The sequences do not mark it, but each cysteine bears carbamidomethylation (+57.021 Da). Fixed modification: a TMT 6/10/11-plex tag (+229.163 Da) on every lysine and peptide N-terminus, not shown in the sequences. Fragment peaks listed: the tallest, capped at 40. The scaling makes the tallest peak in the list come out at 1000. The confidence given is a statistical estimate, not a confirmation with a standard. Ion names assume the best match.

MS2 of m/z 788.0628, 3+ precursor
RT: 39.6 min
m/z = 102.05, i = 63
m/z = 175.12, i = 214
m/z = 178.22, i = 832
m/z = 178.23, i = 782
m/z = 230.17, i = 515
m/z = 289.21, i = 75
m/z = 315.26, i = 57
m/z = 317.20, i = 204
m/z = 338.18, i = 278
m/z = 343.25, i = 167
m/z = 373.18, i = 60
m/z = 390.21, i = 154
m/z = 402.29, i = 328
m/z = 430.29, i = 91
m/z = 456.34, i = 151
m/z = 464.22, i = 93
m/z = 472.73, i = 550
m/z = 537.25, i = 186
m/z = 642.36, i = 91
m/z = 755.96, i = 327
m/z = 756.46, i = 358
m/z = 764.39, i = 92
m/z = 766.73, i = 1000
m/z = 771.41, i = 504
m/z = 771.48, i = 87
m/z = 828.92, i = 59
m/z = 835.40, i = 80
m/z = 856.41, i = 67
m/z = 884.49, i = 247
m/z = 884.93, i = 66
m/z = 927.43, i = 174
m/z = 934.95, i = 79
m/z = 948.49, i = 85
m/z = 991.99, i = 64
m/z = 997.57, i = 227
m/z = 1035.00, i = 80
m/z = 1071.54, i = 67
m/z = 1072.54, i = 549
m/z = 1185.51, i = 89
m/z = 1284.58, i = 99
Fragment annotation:
y1 +R	175.12
y3 +NT	390.21
y5^2 +RE	338.18
y8^2 +GPD	472.73
y9^2 +E	537.25
y13^2	764.39
y14^2 +E	828.92
b1 +S	317.20
b2 +I	430.29
b5 +M[+15.9949]EE	835.40
b6 +I	948.49
y3-17	373.18
y8-17	927.43
y8-17^2	464.22
y10-17	1185.51
y11-17	1284.58
y15-17^2	884.93
b4-64	642.36
b5-64	771.41
b6-64	884.49
b7-64	997.57
b16-18^2	1035.00
a1	289.21
a2	402.29
p-64^3	766.73
imm E	102.05
whole tag	230.17
Suggested sequence: SIM[+15.9949]EEILVEEGPDRENTR
Certainty: 99%
PTMs: oxidation on M3 | Monoisotopic mass: 2361.1685 Da | Matched intensity: 61% | Bonds covered: 10 of 17 | From protein: MYCBP-associated protein (Mycbpap, Q69CM7) | Protein positions: 672-689 | Species: Rattus norvegicus

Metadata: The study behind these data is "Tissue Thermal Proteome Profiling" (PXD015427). The sample under study is from Rattus norvegicus. Proteins were digested with trypsin. Instrument and fragmentation method: Q Exactive, HCD.